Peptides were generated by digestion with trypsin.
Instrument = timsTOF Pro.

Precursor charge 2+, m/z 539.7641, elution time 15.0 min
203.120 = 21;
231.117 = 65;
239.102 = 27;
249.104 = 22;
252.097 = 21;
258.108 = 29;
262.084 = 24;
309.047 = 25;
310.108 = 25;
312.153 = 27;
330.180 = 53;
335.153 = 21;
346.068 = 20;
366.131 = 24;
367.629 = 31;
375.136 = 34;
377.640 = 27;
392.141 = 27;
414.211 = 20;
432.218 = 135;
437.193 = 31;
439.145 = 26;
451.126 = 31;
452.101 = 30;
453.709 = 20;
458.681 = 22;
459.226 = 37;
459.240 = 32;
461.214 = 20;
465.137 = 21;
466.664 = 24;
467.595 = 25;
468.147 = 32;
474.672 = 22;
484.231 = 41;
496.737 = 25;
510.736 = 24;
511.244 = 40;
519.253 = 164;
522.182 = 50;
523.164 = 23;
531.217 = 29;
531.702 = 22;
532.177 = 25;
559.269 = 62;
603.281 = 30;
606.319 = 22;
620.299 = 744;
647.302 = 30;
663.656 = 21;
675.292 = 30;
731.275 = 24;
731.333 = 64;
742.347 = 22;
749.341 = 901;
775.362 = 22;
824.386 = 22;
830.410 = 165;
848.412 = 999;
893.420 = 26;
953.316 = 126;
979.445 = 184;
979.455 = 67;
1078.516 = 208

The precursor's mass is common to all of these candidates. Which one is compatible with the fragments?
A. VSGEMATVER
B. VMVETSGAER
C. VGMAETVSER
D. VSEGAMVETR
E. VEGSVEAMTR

B, VMVETSGAER. Matched ions (b and y): 2 for A, 11 for B, 2 for C, 1 for D and 1 for E.

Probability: 99%
What each peak is: 432.218 y4, 519.253 y5, 620.299 y6, 749.341 y7, 848.412 y8, 979.455 y9, 231.117 b2, 330.180 b3, 459.226 b4, 647.302 b6, 775.362 b8, 414.211 y4-H2O, 603.281 y6-NH3, 731.333 y7-H2O, 830.410 y8-H2O, 203.120 a2, 1078.516 prec, 258.108 int GAE